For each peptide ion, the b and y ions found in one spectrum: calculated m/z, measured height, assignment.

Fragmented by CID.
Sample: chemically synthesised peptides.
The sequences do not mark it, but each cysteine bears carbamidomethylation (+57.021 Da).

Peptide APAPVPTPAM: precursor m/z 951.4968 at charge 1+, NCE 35
"318.15","42" [y(3)]
"337.19","4" [b(4)]
"419.20","2" [y(4)]
"436.26","31" [b(5)]
"516.25","100" [y(5)]
"533.31","3" [b(6)]
"615.32","4" [y(6)]
"634.36","34" [b(7)]
"712.37","78" [y(7)]
"731.41","2" [b(8)]
"783.41","25" [y(8)]
"802.45","26" [b(9)]
"880.46","7" [y(9)]

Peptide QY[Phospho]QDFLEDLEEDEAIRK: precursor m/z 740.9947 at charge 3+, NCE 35
"244.17","3" [y(4)^2+]
"303.21","5" [y(2)]
"308.69","6" [y(5)^2+]
"366.21","2" [y(6)^2+]
"372.10","9" [b(2)]
"416.30","5" [y(3)]
"430.73","4" [y(7)^2+]
"487.34","11" [y(4)]
"495.25","9" [y(8)^2+]
"500.15","4" [b(3)]
"551.79","16" [y(9)^2+]
"609.30","41" [y(10)^2+]
"615.18","4" [b(4)]
"616.38","17" [y(5)]
"673.83","37" [y(11)^2+]
"730.37","69" [y(12)^2+]
"731.40","100" [y(6)]
"762.25","5" [b(5)]
"803.90","51" [y(13)^2+]
"860.45","17" [y(7)]
"861.42","67" [y(14)^2+]
"875.33","6" [b(6)]
"925.44","27" [y(15)^2+]
"989.49","22" [y(8)]
"1004.38","8" [b(7)]
"1037.94","13" [b(16)^2+]
"1046.96","8" [y(16)^2+]
"1102.57","8" [y(9)]
"1119.40","2" [b(8)]
"1217.60","4" [y(10)]
"1346.64","1" [y(11)]

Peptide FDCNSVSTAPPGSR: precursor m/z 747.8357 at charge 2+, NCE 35
"416.23","4" [y(4)]
"513.28","100" [y(5)]
"584.32","12" [y(6)]
"616.79","4" [y(12)^2+]
"624.21","2" [b(5)]
"685.36","6" [y(7)]
"723.28","9" [b(6)]
"772.39","24" [y(8)]
"810.31","1" [b(7)]
"871.46","4" [y(9)]
"911.36","3" [b(8)]
"958.50","2" [y(10)]
"982.39","30" [b(9)]
"1072.54","1" [y(11)]
"1079.45","2" [b(10)]

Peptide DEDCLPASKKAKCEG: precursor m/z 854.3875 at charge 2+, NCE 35
"245.08","3" [b(2)]
"360.10","5" [b(3)]
"365.11","4" [y(3)]
"489.76","1" [y(9)^2+]
"493.21","6" [y(4)]
"520.13","5" [b(4)]
"538.28","9" [y(10)^2+]
"564.24","1" [y(5)]
"594.82","2" [y(11)^2+]
"633.22","7" [b(5)]
"672.33","6" [b(12)^2+]
"674.84","40" [y(12)^2+]
"692.34","15" [y(6)]
"730.27","3" [b(6)]
"732.35","15" [y(13)^2+]
"752.35","4" [b(13)^2+]
"796.87","42" [y(14)^2+]
"801.31","18" [b(7)]
"816.87","43" [b(14)^2+]
"820.43","8" [y(7)]
"888.34","1" [b(8)]
"907.47","11" [y(8)]
"978.50","6" [y(9)]
"1016.44","3" [b(9)]
"1075.56","100" [y(10)]
"1144.53","10" [b(10)]
"1188.64","6" [y(11)]
"1215.57","5" [b(11)]
"1343.66","17" [b(12)]

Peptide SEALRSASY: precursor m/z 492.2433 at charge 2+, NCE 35
"182.08","33" [y(1)]
"217.08","45" [b(2)]
"269.11","52" [y(2)]
"288.12","22" [b(3)]
"340.15","2" [y(3)]
"358.19","1" [b(7)^2+]
"384.21","13" [y(7)^2+]
"401.20","21" [b(4)]
"427.18","11" [y(4)]
"448.73","1" [y(8)^2+]
"557.30","21" [b(5)]
"583.28","32" [y(5)]
"644.34","6" [b(6)]
"696.37","25" [y(6)]
"715.37","67" [b(7)]
"767.40","100" [y(7)]
"802.41","62" [b(8)]